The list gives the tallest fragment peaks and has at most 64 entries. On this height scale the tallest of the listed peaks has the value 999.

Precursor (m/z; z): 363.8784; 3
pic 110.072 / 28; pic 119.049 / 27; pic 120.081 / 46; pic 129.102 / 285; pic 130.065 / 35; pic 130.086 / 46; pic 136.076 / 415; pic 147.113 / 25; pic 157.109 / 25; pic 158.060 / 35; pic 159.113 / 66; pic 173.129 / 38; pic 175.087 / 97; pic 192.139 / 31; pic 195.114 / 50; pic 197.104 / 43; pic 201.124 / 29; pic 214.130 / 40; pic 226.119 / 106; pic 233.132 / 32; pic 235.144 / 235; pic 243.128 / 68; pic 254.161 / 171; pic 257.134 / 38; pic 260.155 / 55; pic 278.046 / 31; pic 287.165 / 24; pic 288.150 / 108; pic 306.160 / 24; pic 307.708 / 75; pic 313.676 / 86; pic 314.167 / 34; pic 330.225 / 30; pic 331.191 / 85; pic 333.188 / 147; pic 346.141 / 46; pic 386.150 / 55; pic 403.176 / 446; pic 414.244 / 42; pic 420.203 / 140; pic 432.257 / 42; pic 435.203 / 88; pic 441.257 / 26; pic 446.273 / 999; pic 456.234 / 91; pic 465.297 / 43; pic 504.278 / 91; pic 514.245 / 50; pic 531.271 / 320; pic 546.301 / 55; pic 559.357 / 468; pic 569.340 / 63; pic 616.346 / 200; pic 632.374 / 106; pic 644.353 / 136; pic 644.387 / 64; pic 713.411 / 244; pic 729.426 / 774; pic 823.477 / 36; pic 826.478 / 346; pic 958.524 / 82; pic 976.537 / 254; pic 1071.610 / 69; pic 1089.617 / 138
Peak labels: {"y(4)": 446.273, "y(5) +L": 559.357, "b(2) +RM": 288.150, "b(3) +D": 403.176, "b(4) +K": 531.271, "b(5) +L": 644.353, "b(8) +GRT": 958.524, "b(3)-NH3": 386.150, "b(4)-NH3": 514.245, "b(4)-H2O(2+)": 257.134, "b(5)-H2O(2+)": 313.676, "b(5)-NH3(2+)": 314.167, "a(2)": 260.155, "p": 1089.617}
Likeliest peptide: RMDKLGRTI
Confidence: 0.99
PTMs: none; Chemical formula: C45H84N16O13S; Theoretical neutral mass: 1088.6124 Da; Precursor error: +0.8 ppm; Bonds covered: 5 of 8; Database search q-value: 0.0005; Precursor neutral mass: 1088.613 Da; Order taken from the database: R1-M2, G6-T8

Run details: Organism of origin: Homo sapiens. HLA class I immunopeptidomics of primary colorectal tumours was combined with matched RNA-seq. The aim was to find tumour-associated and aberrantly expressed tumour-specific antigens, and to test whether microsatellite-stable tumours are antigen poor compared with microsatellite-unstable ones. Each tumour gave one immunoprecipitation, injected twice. Sample conditions: material: primary tumor tissue (colon); clinical group: gastrointestinal stromal tumor; extract: HLA class I peptides (W6/32 immunoprecipitation). The peptides were analyzed without enzymatic digestion. The spectra were recorded on Orbitrap Ascend.